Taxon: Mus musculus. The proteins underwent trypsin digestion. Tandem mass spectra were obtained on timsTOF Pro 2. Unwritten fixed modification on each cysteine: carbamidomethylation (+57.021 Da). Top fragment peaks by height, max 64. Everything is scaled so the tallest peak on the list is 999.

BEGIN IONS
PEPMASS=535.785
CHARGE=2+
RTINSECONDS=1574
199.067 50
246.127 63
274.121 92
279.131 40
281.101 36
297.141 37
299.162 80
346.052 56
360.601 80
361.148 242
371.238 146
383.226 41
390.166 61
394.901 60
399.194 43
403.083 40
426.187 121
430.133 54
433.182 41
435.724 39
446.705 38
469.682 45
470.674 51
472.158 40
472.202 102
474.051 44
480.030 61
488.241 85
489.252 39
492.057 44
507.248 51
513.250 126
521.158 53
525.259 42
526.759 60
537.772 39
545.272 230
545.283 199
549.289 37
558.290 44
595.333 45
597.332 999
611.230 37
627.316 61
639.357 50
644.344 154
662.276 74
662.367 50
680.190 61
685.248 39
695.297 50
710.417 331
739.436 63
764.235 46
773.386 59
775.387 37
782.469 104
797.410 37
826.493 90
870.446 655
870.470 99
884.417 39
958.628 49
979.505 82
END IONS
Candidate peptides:
1) TVCIPEPVR (confidence 0.95)
Mods: only the fixed ones
Elemental formula: C46H79N13O14S
Calculated mass: 1069.5590 Da
Matched intensity: 35%
Backbone bonds with an ion: 4 of 8
Protein's organism: Mus musculus
Neutral mass: 1069.555 Da
Order not fixed by the main ion series: T1-V2, P5-E6, P7-R9
Labelled peaks:
371.238  y3 +PVR
597.332  y5 +PE
710.417  y6 +I
870.446  y7 +C
435.724  y7++